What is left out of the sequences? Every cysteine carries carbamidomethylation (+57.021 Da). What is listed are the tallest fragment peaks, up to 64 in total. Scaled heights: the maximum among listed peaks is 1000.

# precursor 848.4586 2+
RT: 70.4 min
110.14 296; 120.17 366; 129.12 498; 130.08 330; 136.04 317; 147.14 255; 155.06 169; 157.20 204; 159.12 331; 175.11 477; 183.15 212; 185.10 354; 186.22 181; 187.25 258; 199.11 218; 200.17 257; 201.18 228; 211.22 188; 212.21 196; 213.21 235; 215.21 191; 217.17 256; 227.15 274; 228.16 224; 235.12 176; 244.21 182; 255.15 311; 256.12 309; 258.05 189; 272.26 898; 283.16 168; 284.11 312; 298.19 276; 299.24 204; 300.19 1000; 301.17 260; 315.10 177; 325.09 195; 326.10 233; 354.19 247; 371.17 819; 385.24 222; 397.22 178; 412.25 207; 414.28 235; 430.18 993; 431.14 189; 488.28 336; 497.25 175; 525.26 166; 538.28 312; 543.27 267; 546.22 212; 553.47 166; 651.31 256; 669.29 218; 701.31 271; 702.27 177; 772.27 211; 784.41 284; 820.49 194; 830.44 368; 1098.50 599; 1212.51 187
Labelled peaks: 147.14 y1 | 430.18 y4 | 543.27 y5 | 701.31 y7 | 772.27 y8 | 1098.50 y12 | 1212.51 y13 | 300.19 b2 | 371.17 b3 | 129.12 y1-H2O | 315.10 y3-H2O | 412.25 y4-H2O | 525.26 y5-H2O | 272.26 a2 | 431.14 y4 isotope
Best match: WLAINPGTAAGTLPGEK
Assignment confidence: 99%
Monoisotopic mass: 1694.8992 Da; Mass error: +2.0 ppm; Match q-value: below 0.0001; Observed mass: 1694.903 Da; Stretches of unproven order: W1-L2, P6-A9, G11-T12, P14-E16

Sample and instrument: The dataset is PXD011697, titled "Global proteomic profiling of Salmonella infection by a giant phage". organism=Salmonella phage SPN3US. Conditions of this sample: material: cells; medium: M9CA medium with glucose. Digestion of the proteins employed trypsin. Data acquired on Orbitrap Fusion Lumos. Expect fragment mass errors of up to 0.5 m/z.